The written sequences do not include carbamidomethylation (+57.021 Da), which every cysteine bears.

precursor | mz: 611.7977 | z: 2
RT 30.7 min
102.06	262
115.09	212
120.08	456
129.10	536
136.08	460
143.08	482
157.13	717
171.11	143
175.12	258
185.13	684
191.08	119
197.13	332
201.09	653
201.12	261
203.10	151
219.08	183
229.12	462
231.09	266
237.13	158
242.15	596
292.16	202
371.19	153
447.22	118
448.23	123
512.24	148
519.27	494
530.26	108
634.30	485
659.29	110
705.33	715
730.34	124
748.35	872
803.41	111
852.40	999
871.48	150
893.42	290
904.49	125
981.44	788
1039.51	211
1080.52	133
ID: AAVEFADACLR
Estimated confidence: 99%
Mods: only the fixed ones
Precursor error: -0.3 ppm
Bond coverage: 8 of 10
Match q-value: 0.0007
Measured neutral mass: 1221.581 Da
Fragment assignments: y7 852.40 | y8 981.44 | y6 705.33 | b3 242.15 | y4 519.27 | y5 634.30 | b2 143.08 | int(VE) 229.12 | imm. F 120.08 | imm. E 102.06 | int(VE-CO) 201.12 | y1 175.12 | a2 115.09 | b4 371.19 | int(AV) 171.11 | y9 1080.52 | y3 448.23

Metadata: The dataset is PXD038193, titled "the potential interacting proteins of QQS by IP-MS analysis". The sample derives from Arabidopsis thaliana. Conditions of this sample: material: anthers; time: flower stage 12-15; genotype: QQS overexpression (35S:QQS-Flag); extract: anti-FLAG immunoprecipitation. The proteins underwent trypsin digestion. Measured on LTQ (HCD).